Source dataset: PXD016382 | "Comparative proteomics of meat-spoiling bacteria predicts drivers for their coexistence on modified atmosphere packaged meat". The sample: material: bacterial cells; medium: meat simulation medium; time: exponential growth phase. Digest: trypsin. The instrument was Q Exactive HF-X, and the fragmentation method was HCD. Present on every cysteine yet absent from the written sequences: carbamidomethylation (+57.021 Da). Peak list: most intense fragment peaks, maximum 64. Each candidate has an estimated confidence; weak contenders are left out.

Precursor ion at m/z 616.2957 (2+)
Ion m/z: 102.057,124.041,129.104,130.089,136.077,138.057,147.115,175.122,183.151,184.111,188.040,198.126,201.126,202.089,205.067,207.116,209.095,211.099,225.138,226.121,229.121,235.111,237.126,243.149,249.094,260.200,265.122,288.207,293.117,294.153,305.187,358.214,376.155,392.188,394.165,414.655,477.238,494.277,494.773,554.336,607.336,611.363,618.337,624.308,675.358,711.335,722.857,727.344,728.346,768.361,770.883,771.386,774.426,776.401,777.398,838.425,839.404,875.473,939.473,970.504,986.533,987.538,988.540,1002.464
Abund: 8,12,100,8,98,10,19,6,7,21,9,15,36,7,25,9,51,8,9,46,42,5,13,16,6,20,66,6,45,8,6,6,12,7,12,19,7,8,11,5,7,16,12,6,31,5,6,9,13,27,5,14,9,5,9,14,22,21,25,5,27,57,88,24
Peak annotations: 147.115 y1 +K; 294.153 y2 +M(+15.99); 618.337 y5 +PNL; 675.358 y6 +G; 838.425 y7 +Y; 939.473 y8 +T; 293.117 b2 +YE; 394.165 b3 +T; 129.104 y1-H2O; 130.089 y1-NH3; 554.336 y5-CH4SO; 611.363 y6-CH4SO; 774.426 y7-CH4SO; 875.473 y8-CH4SO; 376.155 b3-H2O; 265.122 a2; 102.057 E immonium; 136.077 Y immonium
Hits: {"YETYGPNLM(+15.99)K": 0.99}
Mods: oxidation on M9 | Theoretical neutral mass: 1230.5591 Da | Precursor mass error: +14.4 ppm | Backbone bonds with an ion: 6 of 9 | Source protein: Proline--tRNA ligase (proS, A0AAW8RAA0) | Position in protein: 86-95 | Organism: Carnobacterium divergens | Precursor neutral mass: 1230.577 Da | Order not fixed by the main ion series: Y1-E2, P6-L8